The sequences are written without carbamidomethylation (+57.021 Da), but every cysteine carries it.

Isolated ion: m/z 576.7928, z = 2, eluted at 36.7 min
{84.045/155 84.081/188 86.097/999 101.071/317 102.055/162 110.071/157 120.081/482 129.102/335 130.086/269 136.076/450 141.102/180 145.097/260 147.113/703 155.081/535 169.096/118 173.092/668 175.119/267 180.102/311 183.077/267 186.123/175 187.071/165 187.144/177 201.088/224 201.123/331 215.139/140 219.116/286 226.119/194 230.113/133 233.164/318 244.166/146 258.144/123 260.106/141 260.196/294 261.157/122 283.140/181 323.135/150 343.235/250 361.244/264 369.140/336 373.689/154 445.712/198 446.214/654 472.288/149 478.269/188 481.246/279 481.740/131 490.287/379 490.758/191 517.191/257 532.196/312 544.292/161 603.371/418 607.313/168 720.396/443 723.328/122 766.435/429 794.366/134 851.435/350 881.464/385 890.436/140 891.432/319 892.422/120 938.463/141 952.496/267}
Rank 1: EAADYLETIK, 99%
PTMs: none; Formula: C51H81N11O19; Theoretical neutral mass: 1151.5710 Da; Error: +0.0 ppm; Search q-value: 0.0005; Protein: NADH dehydrogenase [ubiquinone] 1 beta subcomplex subunit 5, mitochondrial (PSYICH_LOCUS14134, A0A9P0D599); Species: Psylliodes chrysocephalus
Fragment ions:
147.113: y1
260.196: y2
361.244: y3
490.287: y4
603.371: y5
766.435: y6
881.464: y7
952.496: y8
201.088: b2
129.102: y1-H2O
130.086: y1-NH3
343.235: y3-H2O
183.077: b2-H2O
369.140: b4-H2O
102.055: a1
173.092: a2
187.071: AD internal
187.144: TI-CO internal
215.139: TI internal
84.045: imm. E-H2O
84.081: imm. K-NH3
86.097: imm. L/I
136.076: imm. Y

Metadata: Source organism: Psylliodes chrysocephalus. Conditions of this sample: material: whole body, adult females (pool of 4). Proteins were cut into peptides with trypsin. Fragmentation: HCD; instrument: Q Exactive.